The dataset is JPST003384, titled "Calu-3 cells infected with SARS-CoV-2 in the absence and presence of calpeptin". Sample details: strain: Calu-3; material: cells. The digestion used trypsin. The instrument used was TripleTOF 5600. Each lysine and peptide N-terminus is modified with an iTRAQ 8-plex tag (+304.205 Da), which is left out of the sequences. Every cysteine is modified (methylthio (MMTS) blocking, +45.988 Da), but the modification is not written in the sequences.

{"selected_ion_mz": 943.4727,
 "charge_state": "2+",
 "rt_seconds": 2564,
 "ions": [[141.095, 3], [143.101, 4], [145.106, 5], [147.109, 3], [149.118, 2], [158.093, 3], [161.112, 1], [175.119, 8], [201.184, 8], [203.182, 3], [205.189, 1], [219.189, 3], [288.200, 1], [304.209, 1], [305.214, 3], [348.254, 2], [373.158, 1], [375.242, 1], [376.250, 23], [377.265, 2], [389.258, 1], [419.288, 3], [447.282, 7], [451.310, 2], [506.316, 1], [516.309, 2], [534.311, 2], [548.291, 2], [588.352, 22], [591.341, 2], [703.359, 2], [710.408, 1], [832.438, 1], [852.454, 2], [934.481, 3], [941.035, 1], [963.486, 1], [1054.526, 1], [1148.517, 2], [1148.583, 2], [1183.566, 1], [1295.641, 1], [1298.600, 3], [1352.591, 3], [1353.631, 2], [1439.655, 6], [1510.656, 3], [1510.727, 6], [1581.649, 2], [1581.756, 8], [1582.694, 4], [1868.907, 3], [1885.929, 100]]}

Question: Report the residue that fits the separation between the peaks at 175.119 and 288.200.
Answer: The difference is 113.081, which corresponds to leucine or isoleucine (L/I), residue mass 113.084.

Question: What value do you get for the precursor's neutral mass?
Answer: Subtract 1.00728 from the m/z and multiply the result by 2: 1884.931 Da.

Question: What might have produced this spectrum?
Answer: AASGFNAMEDAQTLR [99%]

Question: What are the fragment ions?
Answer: 158.093 is y(1)-NH3+; 175.119 is y(1)+; 288.200 is y(2)+; 305.214 is whole tag; 348.254 is a(1)+; 376.250 is b(1)+; 389.258 is y(3)+; 419.288 is a(2)+; 447.282 is b(2)+; 506.316 is a(3)+; 516.309 is b(3)-H2O+; 534.311 is b(3)+; 588.352 is y(5)+; 591.341 is b(4)+; 703.359 is y(6)+; 852.454 is b(6)+; 934.481 is p-H2O++; 1054.526 is b(8)+; 1148.517 is y(10)+; 1183.566 is b(9)+; 1298.600 is b(10)+; 1352.591 is b(11)-NH3+; 1439.655 is y(13)+; 1885.929 is p+

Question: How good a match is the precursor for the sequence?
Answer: Referenced to the computed m/z of 943.4726, the error is +0.1 ppm.

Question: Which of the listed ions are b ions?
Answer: b1, b2, b3, b4, b6, b8, b9 and b10.

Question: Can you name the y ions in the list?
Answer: y1, y2, y3, y5, y6, y10 and y13.